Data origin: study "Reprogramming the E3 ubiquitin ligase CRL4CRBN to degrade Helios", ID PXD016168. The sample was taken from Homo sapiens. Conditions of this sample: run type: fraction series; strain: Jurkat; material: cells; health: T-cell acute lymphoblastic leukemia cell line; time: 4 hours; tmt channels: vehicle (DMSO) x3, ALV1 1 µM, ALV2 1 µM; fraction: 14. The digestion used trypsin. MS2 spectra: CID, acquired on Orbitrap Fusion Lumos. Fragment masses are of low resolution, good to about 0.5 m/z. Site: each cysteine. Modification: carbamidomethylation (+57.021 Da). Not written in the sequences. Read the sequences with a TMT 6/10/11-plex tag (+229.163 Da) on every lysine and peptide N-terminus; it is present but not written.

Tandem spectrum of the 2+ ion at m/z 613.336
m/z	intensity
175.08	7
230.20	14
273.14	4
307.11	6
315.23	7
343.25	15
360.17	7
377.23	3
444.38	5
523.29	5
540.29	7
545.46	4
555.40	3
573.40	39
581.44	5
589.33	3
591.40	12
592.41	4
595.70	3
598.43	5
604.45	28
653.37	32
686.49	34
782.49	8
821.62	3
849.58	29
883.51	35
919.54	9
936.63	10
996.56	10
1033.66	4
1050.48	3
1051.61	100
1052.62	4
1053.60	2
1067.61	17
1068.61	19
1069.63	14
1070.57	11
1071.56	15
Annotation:
y_1	175.08
y_3	377.23
y_4	540.29
y_5	653.37
y_6	782.49
y_7	883.51
b_1	343.25
b_2	444.38
b_3	573.40
b_4	686.49
b_5	849.58
b_6	936.63
b_7	1051.61
y_2-NH3	273.14
y_3-NH3	360.17
y_4-NH3	523.29
b_3-H2O	555.40
b_6-NH3	919.54
b_7-H2O	1033.66
a_1	315.23
a_3	545.46
a_5	821.62
p-H2O++	604.45
b_7 M+1	1052.62
Proposed sequence: LTEIYSDR
Est. probability: 99%
Modifications: only the fixed ones
Molecular formula: C51[13C]4H89N12[15N]O18
Calculated monoisotopic mass: 1224.6553 Da
Matched intensity: 74%
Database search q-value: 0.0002
Protein: E3 ubiquitin-protein ligase TRIM33 (TRIM33, Q9UPN9)
Position in protein: 1077-1084
Species: Homo sapiens